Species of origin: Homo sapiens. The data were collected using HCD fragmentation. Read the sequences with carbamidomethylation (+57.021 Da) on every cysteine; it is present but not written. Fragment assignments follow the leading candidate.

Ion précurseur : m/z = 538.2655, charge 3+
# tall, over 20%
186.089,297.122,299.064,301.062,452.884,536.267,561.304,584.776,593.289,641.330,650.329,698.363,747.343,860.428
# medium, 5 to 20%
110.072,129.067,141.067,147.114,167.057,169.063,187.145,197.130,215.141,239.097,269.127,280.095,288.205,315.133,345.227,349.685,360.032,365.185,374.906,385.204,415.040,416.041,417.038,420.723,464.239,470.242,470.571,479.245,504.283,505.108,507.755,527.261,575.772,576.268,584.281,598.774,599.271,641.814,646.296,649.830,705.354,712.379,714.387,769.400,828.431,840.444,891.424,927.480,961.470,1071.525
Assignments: 345.227 -> y3; 561.304 -> y5; 698.363 -> y6; 349.685 -> y6++; 769.400 -> y7; 385.204 -> y7++; 840.444 -> y8; 420.723 -> y8++; 464.239 -> y9++; 507.755 -> y10++; 1071.525 -> y11; 536.267 -> y11++; 593.289 -> y12++; 649.830 -> y13++; 315.133 -> b3; 527.261 -> y11-H2O++; 584.281 -> y12-H2O++; 584.776 -> y12-NH3++; 705.354 -> y14-NH3++; 169.063 -> b2-H2O; 297.122 -> b3-H2O; 186.089 -> internal GQ; 110.072 -> immonium H; 650.329 -> y13++ M+1
Best hit: EGQLNGSSAAHSEIRG (prob. 99%)
Mods: none | Elemental formula: C64H105N23O26 | Precursor mass error: +9.0 ppm | Share of listed intensity explained: 51% | Protein: Protein FAM118B (FAM118B, Q9BPY3) | Residues: 333-348 | Species: Homo sapiens | Observed mass: 1611.775 Da | Order taken from the database: E1-Q3, S12-E13, I14-G16